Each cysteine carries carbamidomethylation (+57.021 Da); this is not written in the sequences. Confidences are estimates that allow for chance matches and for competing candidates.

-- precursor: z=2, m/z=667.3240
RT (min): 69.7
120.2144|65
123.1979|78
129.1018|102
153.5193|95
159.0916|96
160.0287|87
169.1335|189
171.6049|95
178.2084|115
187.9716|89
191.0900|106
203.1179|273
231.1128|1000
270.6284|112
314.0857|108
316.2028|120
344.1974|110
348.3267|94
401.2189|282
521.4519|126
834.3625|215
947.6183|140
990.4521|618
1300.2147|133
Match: [Delta:H(2)C(2)]-FGIGVDEEQWK
Chance of being right: 40%
Neutral mass: 1332.633 Da
Matched peaks: 129.1018: y_1-H2O, 159.0916: imm(W), 203.1179: a_2, 231.1128: b_2, 316.2028: a_3, 344.1974: b_3, 401.2189: b_4, 834.3625: y_6, 990.4521: y_8

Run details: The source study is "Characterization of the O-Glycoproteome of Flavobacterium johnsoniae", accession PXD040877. The material is from Flavobacterium johnsoniae UW101. Cleaved with trypsin. Instrument: Orbitrap Fusion Lumos.